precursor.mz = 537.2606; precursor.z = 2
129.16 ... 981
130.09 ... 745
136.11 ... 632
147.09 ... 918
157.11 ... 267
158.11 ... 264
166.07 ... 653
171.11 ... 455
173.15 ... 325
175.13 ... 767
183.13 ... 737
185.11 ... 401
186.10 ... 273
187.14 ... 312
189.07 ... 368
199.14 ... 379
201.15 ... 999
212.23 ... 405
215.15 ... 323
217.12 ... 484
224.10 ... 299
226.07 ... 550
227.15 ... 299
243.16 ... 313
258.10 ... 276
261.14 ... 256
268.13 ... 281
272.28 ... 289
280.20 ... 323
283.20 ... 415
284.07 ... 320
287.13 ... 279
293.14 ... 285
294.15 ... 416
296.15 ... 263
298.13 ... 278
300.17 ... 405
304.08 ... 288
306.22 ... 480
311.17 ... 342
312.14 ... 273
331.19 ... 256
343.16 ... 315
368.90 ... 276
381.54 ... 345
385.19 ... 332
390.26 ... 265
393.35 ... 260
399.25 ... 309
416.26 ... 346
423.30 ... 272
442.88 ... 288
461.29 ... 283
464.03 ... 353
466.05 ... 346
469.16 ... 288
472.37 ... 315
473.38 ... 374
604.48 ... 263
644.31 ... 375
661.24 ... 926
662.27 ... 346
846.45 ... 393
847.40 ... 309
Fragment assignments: nothing assigned
Suggested sequence: no confident match
Measured neutral mass: 1072.507 Da

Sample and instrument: Sample: Mus musculus. Acquisition was done on Orbitrap Fusion Lumos. Fragments were measured at unit resolution, so match them within 0.5 m/z.